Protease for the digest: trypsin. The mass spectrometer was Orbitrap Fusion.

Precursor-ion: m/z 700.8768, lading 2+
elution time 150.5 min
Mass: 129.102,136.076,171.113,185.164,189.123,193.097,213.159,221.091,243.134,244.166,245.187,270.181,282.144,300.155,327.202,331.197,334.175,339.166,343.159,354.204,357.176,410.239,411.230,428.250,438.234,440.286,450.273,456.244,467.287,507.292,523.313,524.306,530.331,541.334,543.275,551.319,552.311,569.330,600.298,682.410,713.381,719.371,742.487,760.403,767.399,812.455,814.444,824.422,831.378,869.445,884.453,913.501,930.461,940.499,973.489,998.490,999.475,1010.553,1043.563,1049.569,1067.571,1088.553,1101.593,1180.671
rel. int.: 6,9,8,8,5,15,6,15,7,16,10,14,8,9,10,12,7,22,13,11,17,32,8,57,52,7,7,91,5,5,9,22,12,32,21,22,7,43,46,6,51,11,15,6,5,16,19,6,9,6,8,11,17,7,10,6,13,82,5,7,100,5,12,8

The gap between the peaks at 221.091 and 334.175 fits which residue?
That is a gap of 113.084, so it matches leucine or isoleucine (L/I) (residue mass 113.084).

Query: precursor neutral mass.
The value is 1399.739 Da, the product of (m/z − 1.00728) and 2.

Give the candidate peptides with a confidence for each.
GYIGPTVLGPN(+0.98)SPK, 90%; else GYIGPTVLGN(+0.98)PSPK, 5%

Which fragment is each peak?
{"129.102": "y1-18", "136.076": "immonium Y", "193.097": "a2", "221.091": "b2", "244.166": "y2", "270.181": "int VLG", "331.197": "y3", "334.175": "b3", "543.275": "y5", "600.298": "y6", "713.381": "y7", "812.455": "y8", "913.501": "y9", "1010.553": "y10", "1049.569": "y11-18", "1067.571": "y11"}